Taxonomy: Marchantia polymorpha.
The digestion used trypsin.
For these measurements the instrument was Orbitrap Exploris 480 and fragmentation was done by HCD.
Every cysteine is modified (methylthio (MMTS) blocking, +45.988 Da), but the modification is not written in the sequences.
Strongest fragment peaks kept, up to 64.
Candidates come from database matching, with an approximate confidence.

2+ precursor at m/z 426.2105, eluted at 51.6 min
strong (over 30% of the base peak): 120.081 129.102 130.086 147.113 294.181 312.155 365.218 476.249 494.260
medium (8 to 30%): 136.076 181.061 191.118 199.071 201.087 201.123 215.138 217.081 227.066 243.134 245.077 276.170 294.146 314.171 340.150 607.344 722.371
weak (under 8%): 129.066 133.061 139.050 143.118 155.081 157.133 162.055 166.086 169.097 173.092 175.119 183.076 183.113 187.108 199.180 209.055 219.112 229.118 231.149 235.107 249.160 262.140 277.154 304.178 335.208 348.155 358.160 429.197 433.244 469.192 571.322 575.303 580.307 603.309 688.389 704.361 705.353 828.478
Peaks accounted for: 147.11 (y1), 294.18 (y2), 365.22 (y3), 494.26 (y4), 607.34 (y5), 304.18 (y5^2+), 722.37 (y6), 245.08 (b2), 358.16 (b3), 129.10 (y1-18), 130.09 (y1-17), 276.17 (y2-18), 277.15 (y2-17), 476.25 (y4-18), 704.36 (y6-18), 227.07 (b2-18), 340.15 (b3-18), 469.19 (b4-18), 217.08 (a2), 173.09 (internal-EA-28), 183.08 (internal-EA-18), 191.12 (internal-AF-28), 201.09 (internal-EA), 201.12 (internal-DI-28), 215.14 (internal-IE-28), 219.11 (internal-AF), 229.12 (internal-DI), 243.13 (internal-IE), 314.17 (internal-IEA), 348.16 (internal-EAF), 429.20 (internal-DIEA), 120.08 (imm(F))
Interpretation: EDIEAFK, probability 99%
Error: -0.9 ppm
Share of listed intensity explained: 80%
From protein: Putative rRNA methyltransferase (AXG93_1774s1070, A0A176W1Q6)
Residues: 715-721
Organism: Marchantia polymorpha
Measured neutral mass: 850.406 Da
Order not fixed by the main ion series: none